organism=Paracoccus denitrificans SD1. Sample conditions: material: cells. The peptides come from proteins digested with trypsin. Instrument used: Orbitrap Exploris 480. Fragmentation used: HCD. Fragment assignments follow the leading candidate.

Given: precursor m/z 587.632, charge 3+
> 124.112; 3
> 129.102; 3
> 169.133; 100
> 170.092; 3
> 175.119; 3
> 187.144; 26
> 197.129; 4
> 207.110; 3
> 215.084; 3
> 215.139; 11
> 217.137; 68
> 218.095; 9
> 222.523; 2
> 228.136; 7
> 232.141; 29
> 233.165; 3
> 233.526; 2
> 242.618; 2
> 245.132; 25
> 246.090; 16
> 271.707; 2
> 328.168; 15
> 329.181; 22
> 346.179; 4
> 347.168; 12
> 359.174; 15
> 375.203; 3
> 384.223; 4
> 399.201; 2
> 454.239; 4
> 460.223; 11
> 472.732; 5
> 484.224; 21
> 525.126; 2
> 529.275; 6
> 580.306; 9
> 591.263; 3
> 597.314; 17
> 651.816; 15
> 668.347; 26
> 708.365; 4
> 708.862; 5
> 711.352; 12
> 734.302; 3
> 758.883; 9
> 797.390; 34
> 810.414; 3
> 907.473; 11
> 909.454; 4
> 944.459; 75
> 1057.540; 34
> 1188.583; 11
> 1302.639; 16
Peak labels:
175.119	y(1) +R
232.141	y(2) +G
347.168	y(3) +D
484.224	y(4) +H
242.618	y(4)^2
597.314	y(5) +L
668.347	y(6) +A
797.390	y(7) +E
399.201	y(7)^2
944.459	y(8) +F
472.732	y(8)^2
1057.540	y(9) +L
529.275	y(9)^2
1188.583	y(10) +M
1302.639	y(11) +N
651.816	y(11)^2
708.365	y(12)^2 +L
758.883	y(13)^2 +T
245.132	b(2) +LM
346.179	b(3) +T
328.168	b(3)-18
217.137	a(2)
187.144	int. TL-28
197.129	int. TL-18
215.139	int. TL
218.095	int. NM-28
228.136	int. LN
246.090	int. NM
329.181	int. TLN
359.174	int. LNM
460.223	int. MTLN
708.862	y(12)^2 M+1
First choice: LMTLNMLFEALHDGR, probability 0.99
Modified residues: none
Calculated monoisotopic mass: 1759.8749 Da
Share of listed intensity explained: 76%
Bonds covered: 13 of 14
Organism: Paracoccus denitrificans
Precursor neutral mass: 1759.874 Da